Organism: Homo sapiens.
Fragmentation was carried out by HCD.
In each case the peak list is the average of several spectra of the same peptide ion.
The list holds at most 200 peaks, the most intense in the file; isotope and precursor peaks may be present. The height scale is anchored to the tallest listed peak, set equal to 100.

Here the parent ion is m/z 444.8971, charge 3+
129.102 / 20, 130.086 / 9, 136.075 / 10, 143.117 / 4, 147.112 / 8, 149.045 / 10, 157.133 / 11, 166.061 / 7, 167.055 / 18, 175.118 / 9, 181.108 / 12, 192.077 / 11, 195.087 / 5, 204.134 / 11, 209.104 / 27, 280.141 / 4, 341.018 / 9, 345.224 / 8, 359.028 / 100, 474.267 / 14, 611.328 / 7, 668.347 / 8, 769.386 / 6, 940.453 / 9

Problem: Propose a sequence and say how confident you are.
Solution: AHALGNTGHEIGR (confidence 99%)

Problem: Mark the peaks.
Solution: 175.118 (y1) | 181.108 (a2) | 209.104 (b2) | 280.141 (b3) | 345.224 (y3) | 474.267 (y4) | 611.328 (y5) | 668.347 (y6) | 769.386 (y7) | 940.453 (y9)

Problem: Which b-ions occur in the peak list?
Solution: b2 and b3.

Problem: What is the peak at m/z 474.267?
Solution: m/z 474.267 is y4: the last 4 residues (EIGR), charge 1+.

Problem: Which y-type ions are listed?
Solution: y1, y3, y4, y5, y6, y7 and y9.

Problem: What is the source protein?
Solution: Dermokine (DMKN, Q6E0U4), residues 103 to 115.